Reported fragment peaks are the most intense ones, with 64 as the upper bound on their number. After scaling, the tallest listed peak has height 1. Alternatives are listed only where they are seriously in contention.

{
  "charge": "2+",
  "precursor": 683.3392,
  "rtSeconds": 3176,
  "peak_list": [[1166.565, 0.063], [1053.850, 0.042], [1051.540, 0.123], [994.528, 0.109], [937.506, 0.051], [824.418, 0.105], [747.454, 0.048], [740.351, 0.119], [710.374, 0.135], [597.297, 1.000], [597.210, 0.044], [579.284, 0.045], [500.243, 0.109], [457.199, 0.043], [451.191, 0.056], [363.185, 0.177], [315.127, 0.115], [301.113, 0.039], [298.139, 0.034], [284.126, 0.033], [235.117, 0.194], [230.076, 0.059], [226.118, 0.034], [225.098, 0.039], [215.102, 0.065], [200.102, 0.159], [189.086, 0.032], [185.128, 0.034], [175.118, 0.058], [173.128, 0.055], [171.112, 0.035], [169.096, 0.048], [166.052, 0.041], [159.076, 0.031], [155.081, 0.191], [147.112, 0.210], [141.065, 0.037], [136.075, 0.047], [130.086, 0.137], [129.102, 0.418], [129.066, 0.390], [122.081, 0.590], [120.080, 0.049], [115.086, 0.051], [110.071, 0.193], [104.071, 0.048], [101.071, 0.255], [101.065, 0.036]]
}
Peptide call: GAADGGLNIPHSEK
Estimated probability: 99%
PTMs: none | Molecular formula: C57H92N18O21 | Theoretical neutral mass: 1364.6684 Da | Precursor error: -3.4 ppm | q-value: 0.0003 | Order not fixed by the main ion series: G1-A2, S12-E13
Explained peaks: {"a2": 101.071, "H immonium": 110.071, "b2": 129.066, "y1-H2O": 129.102, "y1-NH3": 130.086, "y1": 147.112, "int. GL": 171.112, "b3": 200.102, "int. HS": 225.098, "int. DGG": 230.076, "int. PH": 235.117, "int. ADGG": 301.113, "b4": 315.127, "y3": 363.185, "int. PHSE": 451.191, "y4": 500.243, "y5-H2O": 579.284, "y5": 597.297, "y6": 710.374, "y7": 824.418, "y8": 937.506, "y9": 994.528, "y10": 1051.540, "y11": 1166.565}

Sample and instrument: Conditions of this sample: organism: marine phytoplankton community (marine metagenome); material: seawater particulate biomass on GFF filter; setting: coastal Antarctic surface ocean, shipboard incubation. Digestion enzyme: trypsin. Data acquired on Orbitrap Fusion.